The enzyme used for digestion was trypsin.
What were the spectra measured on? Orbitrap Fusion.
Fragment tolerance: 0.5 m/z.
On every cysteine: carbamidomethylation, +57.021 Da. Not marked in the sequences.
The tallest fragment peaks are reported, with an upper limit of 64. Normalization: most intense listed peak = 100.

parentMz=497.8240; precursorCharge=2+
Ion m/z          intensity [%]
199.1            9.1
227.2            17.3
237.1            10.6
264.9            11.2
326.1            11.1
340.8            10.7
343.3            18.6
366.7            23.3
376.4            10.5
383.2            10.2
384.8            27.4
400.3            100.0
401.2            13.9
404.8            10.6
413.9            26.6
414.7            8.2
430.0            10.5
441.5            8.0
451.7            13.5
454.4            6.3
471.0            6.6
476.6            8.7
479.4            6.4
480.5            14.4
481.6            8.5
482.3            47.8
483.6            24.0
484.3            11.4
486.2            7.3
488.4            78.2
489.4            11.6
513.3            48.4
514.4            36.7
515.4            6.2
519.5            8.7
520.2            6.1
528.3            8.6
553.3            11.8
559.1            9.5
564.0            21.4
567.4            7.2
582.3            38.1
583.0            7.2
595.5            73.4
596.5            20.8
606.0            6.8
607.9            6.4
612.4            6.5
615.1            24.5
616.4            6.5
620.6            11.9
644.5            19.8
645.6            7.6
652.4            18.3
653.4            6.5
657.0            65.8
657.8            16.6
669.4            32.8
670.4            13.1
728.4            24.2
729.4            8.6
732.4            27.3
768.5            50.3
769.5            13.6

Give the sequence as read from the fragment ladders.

Taking the precursor at m/z 497.8240 with its charge of 2+, we get a neutral mass of 993.633 Da.

The y ions, taken from the C-terminus, build up from water plus a proton (19.018):
y 343.3: +324.3 = a gap (residues unknown)
y 400.3: +57.0 = G
y 513.3: +113.0 = L/I
y 612.4: +99.1 = V
y 669.4: +57.0 = G
y 768.5: +99.1 = V
What remains between the final y ion and the whole peptide (MH+)? 226.1 = a gap that fits E + P, or L/I + L/I (order open)

Starting from a proton (1.007), the b series reads from the N-terminus:
b2 227.2: +226.2 = a gap that fits E + P, or L/I + L/I (order open)
b 383.2: +156.0 = a gap that fits R, or G + V (order open)
b 482.3: +99.1 = V
b 595.5: +113.2 = L/I

These singly charged ions give only part of the sequence: {226.2}VGVLG{324.3}. Each L may be isoleucine.

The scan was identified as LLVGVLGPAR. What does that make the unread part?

- LL: calculated 226.168, observed 226.2
- PAR: calculated 324.191, observed 324.3
Whole peptide: calculated 993.634 Da, measured 993.633.

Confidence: near certain
Matched peaks:
- 199.1: a2
- 227.2: b2
- 326.1: b3 or y3-NH3
- 343.3: y3
- 383.2: b4
- 384.8: y8++
- 400.3: y4
- 401.2: y4 isotope
- 441.5: y9++
- 454.4: a5
- 482.3: b5
- 513.3: y5
- 567.4: a6
- 595.5: b6
- 596.5: b6 isotope
- 612.4: y6
- 652.4: b7 or y7-NH3
- 669.4: y7
- 670.4: y7 isotope
- 768.5: y8
- 769.5: y8 isotope